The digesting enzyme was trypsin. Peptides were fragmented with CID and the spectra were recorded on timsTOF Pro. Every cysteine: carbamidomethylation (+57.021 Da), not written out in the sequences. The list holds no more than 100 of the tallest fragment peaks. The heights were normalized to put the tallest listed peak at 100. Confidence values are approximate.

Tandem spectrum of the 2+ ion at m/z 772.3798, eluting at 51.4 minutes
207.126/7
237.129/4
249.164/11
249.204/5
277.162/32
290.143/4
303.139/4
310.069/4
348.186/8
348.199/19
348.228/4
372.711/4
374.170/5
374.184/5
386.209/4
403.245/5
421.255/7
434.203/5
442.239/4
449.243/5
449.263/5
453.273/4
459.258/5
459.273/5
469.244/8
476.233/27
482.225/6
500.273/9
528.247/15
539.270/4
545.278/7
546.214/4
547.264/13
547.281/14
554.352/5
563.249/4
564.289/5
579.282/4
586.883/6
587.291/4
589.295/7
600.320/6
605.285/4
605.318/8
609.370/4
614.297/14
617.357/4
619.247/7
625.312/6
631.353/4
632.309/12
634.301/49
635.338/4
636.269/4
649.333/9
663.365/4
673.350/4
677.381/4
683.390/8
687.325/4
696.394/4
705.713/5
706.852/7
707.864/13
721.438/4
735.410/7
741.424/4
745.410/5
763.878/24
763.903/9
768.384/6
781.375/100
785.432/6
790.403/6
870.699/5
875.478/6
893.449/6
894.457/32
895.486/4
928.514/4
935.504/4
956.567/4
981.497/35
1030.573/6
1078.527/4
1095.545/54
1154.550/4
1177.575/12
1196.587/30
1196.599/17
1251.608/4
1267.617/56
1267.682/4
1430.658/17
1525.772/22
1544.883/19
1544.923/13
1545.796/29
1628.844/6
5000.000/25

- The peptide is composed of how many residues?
  13 residues in total.

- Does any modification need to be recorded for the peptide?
  No, none to report.

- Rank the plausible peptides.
  LYATNSLFSAWDR
Chance of being right: 99%
Lower-ranked matches: none close

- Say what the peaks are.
  m/z 249.164: a2
m/z 277.162: b2
m/z 290.143: y2
m/z 348.186: b3
m/z 374.170: int. ATNS
m/z 449.243: b4
m/z 476.233: y3
m/z 539.270: y9-H2O++
m/z 545.278: b5-H2O
m/z 547.264: y4
m/z 625.312: y11-H2O++
m/z 632.309: b6-H2O
m/z 634.301: y5
m/z 706.852: y12-H2O++
m/z 763.878: p-NH3++
m/z 781.375: y6
m/z 893.449: b8-NH3
m/z 894.457: y7
m/z 981.497: y8
m/z 1095.545: y9
m/z 1196.587: y10
m/z 1267.617: y11
m/z 1430.658: y12

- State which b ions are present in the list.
  b2, b3 and b4.

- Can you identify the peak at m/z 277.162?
  Peak m/z 277.162 -> b2: the first 2 residues (LY), charge 1+.

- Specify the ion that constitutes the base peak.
  That's y6 at m/z 781.375, in other words the last 6 residues (FSAWDR), charge 1+.

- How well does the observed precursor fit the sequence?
  The theoretical value, m/z 772.3806, yields a relative error of -1.1 ppm.